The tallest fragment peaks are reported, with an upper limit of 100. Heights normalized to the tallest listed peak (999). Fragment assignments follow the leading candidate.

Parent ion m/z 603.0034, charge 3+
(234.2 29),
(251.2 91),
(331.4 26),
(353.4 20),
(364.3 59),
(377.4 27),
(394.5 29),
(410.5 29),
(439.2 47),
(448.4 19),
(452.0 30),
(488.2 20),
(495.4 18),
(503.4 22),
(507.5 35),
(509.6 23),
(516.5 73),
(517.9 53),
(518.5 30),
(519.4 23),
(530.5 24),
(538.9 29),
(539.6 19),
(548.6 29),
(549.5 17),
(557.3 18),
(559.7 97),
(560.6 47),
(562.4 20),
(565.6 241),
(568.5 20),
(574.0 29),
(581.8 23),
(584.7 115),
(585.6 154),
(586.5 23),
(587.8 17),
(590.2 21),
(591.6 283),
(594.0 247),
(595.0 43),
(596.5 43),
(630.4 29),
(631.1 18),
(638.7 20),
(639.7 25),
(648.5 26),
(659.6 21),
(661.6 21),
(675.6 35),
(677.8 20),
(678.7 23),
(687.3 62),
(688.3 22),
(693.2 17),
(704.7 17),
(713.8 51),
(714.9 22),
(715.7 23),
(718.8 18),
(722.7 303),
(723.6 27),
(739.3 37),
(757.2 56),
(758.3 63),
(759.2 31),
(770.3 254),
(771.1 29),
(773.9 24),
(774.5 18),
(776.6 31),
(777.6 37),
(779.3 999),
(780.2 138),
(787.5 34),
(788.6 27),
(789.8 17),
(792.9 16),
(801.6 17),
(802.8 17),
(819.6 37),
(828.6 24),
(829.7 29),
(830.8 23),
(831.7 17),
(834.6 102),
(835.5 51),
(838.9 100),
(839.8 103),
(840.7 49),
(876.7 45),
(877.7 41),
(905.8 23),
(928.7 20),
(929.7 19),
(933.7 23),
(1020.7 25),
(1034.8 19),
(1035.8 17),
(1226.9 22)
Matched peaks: 234.2 -> y2, 251.2 -> b2, 364.3 -> b3, 559.7 -> y15-H2O(3+) or y15-NH3(3+), 661.6 -> b6, 722.7 -> y13(2+), 779.3 -> y14(2+), 838.9 -> y15-NH3(2+) or y15-H2O(2+)
Sequence: LHLALLDEDKEAKPSK (prob. 99%)
Molecular formula: C80H135N21O26
Calculated monoisotopic mass: 1805.9887 Da
Precursor mass error: -0.2 ppm
Matched intensity: 30%
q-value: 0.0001

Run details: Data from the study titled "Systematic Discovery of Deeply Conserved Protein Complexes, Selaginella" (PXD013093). Derived from Selaginella moellendorffii. Conditions of this sample: run type: fraction series; material: green tissue; extract: native protein extract, size exclusion chromatography; fraction: SEC fraction 26. The proteins underwent trypsin digestion. Analysis was carried out on Orbitrap Fusion Lumos. Fragment tolerance: 0.5 m/z.